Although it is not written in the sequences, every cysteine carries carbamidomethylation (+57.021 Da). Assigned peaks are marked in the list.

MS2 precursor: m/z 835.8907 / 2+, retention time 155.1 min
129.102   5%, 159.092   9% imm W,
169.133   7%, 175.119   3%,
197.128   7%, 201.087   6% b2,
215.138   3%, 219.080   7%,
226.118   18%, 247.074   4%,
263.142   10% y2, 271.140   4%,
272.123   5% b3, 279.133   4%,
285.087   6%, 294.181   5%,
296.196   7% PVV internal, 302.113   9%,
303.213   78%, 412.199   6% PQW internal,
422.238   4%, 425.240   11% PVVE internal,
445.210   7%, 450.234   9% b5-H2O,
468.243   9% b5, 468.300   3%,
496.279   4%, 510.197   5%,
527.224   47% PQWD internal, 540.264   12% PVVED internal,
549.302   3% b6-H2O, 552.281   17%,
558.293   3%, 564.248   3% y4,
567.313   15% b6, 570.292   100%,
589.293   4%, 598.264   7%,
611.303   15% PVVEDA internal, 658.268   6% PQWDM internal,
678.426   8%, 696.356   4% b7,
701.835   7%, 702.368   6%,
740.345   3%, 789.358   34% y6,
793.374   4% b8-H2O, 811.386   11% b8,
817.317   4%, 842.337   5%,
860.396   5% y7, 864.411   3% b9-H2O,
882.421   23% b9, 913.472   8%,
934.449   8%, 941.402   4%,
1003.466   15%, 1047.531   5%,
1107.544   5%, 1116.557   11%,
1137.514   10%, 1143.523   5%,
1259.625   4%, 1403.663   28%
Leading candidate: EAAPVVEDAPQWDML (confidence 99%)
Chemical formula: C74H111N17O25S
Precursor error: +0.6 ppm
Explained intensity: 36%
Neutral mass: 1669.767 Da
Order not shown by the fragments: E1-A2, P4-V5, P10-Q11, W12-D13, M14-L15

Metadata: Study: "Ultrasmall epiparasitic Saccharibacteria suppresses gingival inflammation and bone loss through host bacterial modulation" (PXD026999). The sample is from Schaalia odontolytica. Enzymatic digestion was performed using trypsin. Mass spectrometer used: Orbitrap Fusion.